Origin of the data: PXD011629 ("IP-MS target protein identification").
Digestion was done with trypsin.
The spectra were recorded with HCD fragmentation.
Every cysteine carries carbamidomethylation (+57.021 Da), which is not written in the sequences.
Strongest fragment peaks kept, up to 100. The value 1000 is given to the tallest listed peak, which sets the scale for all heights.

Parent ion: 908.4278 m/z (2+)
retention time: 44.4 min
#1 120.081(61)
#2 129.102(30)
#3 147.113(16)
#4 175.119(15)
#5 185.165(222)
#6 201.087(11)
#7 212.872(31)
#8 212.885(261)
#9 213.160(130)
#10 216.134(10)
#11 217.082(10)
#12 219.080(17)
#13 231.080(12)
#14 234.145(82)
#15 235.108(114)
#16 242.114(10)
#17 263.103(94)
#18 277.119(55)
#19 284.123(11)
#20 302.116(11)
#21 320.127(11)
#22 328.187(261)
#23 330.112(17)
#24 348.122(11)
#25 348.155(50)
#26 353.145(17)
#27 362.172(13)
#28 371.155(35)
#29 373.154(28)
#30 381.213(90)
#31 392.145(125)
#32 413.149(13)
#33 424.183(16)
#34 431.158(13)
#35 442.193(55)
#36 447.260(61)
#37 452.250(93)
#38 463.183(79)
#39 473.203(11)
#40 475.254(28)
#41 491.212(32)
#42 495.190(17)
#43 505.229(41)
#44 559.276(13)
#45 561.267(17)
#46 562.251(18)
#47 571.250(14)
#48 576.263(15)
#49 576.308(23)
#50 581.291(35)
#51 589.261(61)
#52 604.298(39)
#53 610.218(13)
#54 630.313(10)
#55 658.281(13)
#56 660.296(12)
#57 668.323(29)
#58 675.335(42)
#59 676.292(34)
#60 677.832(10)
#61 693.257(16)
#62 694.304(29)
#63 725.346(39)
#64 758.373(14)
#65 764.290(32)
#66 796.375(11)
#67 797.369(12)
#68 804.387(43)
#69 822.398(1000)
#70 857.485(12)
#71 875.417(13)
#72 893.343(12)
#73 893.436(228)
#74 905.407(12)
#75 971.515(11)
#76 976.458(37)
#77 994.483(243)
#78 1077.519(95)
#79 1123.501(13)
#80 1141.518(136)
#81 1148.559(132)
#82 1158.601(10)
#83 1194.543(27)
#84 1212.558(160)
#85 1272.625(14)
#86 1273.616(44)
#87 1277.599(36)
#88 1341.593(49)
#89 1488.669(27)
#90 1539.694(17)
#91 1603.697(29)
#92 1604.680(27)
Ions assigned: 822.398: y8, 328.187: b3, 994.483: y10, 893.436: y9, 185.165: a2, 1212.558: y12, 1141.518: y11, 1148.559: y12-CH4SO, 213.160: b2, 392.145: internal-DFE, 235.108: internal-FS, 1077.519: y11-CH4SO, 263.103: internal-DF, 452.250: y4, 381.213: y3, 234.145: y2, 463.183: internal-DFEA, 589.261: internal-PGSEAF, 120.081: immonium F, 447.260: a4, 442.193: internal-PGSEA, 277.119: internal-FE, 348.155: internal-FEA, 1341.593: y13, 804.387: y8-H2O, 675.335: b6, 725.346: y7, 604.298: b5, 1277.599: y13-CH4SO, 371.155: internal-PGSE, 581.291: y5, 491.212: internal-VDFE, 129.102: y1-H2O, 1603.697: y15, 668.323: y6, 475.254: b4, 1488.669: y14, 1194.543: y12-H2O, 495.190: internal-FEAM(ox), 330.112: internal-EAM(ox)-H2O, 1539.694: y15-CH4SO, 219.080: internal-AM(ox), 147.113: y1, 758.373: b7-CH4SO, 362.172: internal-VDF, 875.417: y9-H2O, 1123.501: y11-H2O, 905.407: b8-H2O, 348.122: internal-EAM(ox), 302.116: internal-AM(ox)T-H2O, 320.127: internal-AM(ox)T, 201.087: internal-EA, 216.134: y2-H2O, 242.114: internal-PGS, 217.082: internal-SE
Hits:
1. LVDFEAM(ox)TAPGSEAFSK | 99%
PTMs: oxidation on M7
Molecular formula: C80H122N18O28S
Monoisotopic mass: 1814.8397 Da
Precursor mass error: +0.8 ppm
Share of listed intensity explained: 83%
Cleavages seen: 15 of 16
Protein: Tetratricopeptide repeat protein 13 (TTC13, Q8NBP0)
Protein's organism: Homo sapiens
Residues the ladder does not order: L1-V2